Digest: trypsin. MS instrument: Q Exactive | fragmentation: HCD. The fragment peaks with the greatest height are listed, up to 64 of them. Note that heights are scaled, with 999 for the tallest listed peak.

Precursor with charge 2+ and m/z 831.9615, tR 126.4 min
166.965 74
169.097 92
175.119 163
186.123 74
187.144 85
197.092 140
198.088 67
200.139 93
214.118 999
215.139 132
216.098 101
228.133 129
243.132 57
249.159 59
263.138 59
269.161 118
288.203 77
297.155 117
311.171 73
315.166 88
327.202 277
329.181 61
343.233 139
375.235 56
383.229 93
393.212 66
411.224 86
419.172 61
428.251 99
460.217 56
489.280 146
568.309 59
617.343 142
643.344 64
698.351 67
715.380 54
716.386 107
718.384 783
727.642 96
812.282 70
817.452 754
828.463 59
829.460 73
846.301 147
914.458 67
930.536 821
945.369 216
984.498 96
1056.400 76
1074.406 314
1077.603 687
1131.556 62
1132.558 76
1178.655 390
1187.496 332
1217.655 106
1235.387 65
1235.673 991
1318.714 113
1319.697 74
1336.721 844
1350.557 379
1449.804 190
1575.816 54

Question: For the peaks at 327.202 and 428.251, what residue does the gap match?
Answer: The spacing comes out at 101.049. That corresponds to threonine (T), residue mass 101.048.

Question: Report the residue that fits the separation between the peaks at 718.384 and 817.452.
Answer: Gap of 99.068 observed, consistent with residue mass 99.068 for valine (V).

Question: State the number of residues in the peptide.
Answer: Residues: 15.

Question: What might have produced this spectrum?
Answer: VNLTGTFLVTQNSLR - firm, 99%

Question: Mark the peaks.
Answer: y1+ (175.119), a2+ (186.123), int(LT-CO) (187.144), b2-NH3+ (197.092), int(NL-CO) (200.139), b2+ (214.118), int(LT) (215.139), int(NL) (228.133), y2+ (288.203), int(NSL-H2O) (297.155), int(NLT-H2O) (311.171), int(NSL) (315.166), b3+ (327.202), int(NLT) (329.181), y3+ (375.235), b4-NH3+ (411.224), b4+ (428.251), y4+ (489.280), b6-H2O+ (568.309), b7-H2O+ (715.380), y6+ (718.384), y7+ (817.452), b8-H2O+ (828.463), y8+ (930.536), y9+ (1077.603), y10+ (1178.655), y11-H2O+ (1217.655), y11+ (1235.673), y12-H2O+ (1318.714), y12-NH3+ (1319.697), y12+ (1336.721), y13+ (1449.804)

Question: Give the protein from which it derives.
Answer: 3-oxoacyl-[acyl-carrier-protein] reductase FabG (fabG, O67610), residues 115 to 129.

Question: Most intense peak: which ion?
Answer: m/z 214.118 is assigned as b2+, that is, the first 2 residues (VN), charge 1+.